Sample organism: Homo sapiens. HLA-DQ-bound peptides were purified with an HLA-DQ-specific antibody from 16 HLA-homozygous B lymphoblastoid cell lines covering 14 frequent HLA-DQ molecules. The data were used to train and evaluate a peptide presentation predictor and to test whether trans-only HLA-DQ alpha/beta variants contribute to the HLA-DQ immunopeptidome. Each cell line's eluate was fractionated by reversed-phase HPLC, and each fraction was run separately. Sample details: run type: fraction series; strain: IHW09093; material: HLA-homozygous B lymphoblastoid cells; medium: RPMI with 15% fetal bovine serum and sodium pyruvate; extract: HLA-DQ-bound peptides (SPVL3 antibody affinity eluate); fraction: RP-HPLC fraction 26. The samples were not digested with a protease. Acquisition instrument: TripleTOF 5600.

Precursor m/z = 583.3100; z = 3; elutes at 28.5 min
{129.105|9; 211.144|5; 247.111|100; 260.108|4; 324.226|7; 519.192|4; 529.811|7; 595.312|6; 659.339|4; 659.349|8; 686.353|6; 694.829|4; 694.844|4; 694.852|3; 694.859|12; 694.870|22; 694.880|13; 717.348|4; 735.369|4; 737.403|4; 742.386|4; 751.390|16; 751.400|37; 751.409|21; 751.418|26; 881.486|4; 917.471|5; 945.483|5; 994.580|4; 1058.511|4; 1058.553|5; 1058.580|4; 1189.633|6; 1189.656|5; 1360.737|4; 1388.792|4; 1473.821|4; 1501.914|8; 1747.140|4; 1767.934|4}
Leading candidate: KM[+15.9949]RMATPLLMQALPM - 0.50 or KMRM[+15.9949]ATPLLMQALPM - 0.45
Positional isomers that this scan does not fully resolve.
Protein match: HLA class II histocompatibility antigen gamma chain (CD74, P04233); Protein positions: 106-120; Observed mass: 1746.908 Da
Fragment annotation for the leading candidate: y2+ +PM at 247.111, b6+ at 735.369, b8+ +PL at 945.483, b9+ +L at 1058.580, b10+ +M at 1189.633, b10++ at 595.312, b11++ +Q at 659.349, b12++ +A at 694.859, b13++ +L at 751.409, b6-H2O+ at 717.348, b9-CH4SO+ at 994.580, b12-NH3++ at 686.353, PL internal at 211.144, MQ internal at 260.108, PLL internal at 324.226